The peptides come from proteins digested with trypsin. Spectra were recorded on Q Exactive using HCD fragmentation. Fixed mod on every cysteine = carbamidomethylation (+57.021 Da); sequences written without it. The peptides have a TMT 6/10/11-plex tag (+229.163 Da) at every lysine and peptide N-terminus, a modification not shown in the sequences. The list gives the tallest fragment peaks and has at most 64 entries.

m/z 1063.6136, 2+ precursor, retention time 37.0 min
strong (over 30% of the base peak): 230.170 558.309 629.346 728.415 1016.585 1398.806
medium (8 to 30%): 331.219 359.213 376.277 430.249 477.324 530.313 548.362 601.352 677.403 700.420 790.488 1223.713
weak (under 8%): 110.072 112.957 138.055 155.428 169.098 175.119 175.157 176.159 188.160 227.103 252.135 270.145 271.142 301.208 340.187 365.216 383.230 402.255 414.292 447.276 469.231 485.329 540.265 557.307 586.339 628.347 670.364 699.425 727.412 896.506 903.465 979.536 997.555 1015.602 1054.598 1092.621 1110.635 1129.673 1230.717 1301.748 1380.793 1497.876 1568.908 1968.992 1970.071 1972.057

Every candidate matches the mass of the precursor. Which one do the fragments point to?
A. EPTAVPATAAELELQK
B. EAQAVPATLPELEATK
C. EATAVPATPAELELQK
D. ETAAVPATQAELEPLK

Chosen: B (EAQAVPATLPELEATK). b and y ions matched: 5 for A, 20 for B, 3 for C and 2 for D.

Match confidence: confident
Interpreted peaks: y1 at 376.277 | y2 at 477.324 | y3 at 548.362 | y4 at 677.403 | y5 at 790.488 | y7 at 1016.585 | y8 at 1129.673 | y9 at 1230.717 | y10 at 1301.748 | y11 at 1398.806 | y12 at 1497.876 | y13 at 1568.908 | b1 at 359.213 | b2 at 430.249 | b3 at 558.309 | b4 at 629.346 | b5 at 728.415 | b7 at 896.506 | b8 at 997.555 | b9 at 1110.635 | y11-H2O at 1380.793 | b8-H2O at 979.536 | b9-H2O at 1092.621 | a1 at 331.219 | a2 at 402.255 | a3 at 530.313 | a4 at 601.352 | a5 at 700.420 | prec-H2O++ at 1054.598 | internal PA at 169.098 | internal PE at 227.103 | internal PAT-H2O at 252.135 | internal PAT at 270.145 | internal AQA at 271.142 | internal LPE at 340.187 | internal PATL at 383.230 | internal PELE at 469.231 | internal PELEA at 540.265 | tag ion at 230.170